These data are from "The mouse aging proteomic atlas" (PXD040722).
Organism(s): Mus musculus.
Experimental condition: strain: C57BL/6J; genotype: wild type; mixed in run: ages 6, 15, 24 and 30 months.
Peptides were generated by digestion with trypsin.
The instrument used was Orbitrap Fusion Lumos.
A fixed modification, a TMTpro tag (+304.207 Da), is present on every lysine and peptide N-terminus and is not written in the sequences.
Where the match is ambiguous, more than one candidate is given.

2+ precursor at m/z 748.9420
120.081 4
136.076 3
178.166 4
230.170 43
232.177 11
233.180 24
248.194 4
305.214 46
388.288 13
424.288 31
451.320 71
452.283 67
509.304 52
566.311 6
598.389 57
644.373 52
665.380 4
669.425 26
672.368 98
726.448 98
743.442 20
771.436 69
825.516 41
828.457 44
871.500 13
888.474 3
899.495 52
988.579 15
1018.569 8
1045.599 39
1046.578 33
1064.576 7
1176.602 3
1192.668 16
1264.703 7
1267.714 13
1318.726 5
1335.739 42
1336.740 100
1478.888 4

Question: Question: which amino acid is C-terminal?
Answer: Lysine (K).

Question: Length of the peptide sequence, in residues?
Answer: The peptide is 8 residues long.

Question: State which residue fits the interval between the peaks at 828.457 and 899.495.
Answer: The residue matching the gap of 71.038 is alanine (A), residue mass 71.037.

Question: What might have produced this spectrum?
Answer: FGYVGAFK (99%)

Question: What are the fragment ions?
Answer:
- y1, 451.320
- y2, 598.389
- y3, 669.425
- y4, 726.448
- y5, 825.516
- y6, 988.579
- y7, 1045.599
- b1, 452.283
- b2, 509.304
- b3, 672.368
- b4, 771.436
- b5, 828.457
- b6, 899.495
- a1, 424.288
- a3, 644.373
- a4, 743.442
- a6, 871.500
- imm. F, 120.081
- imm. Y, 136.076
- intact tag, 305.214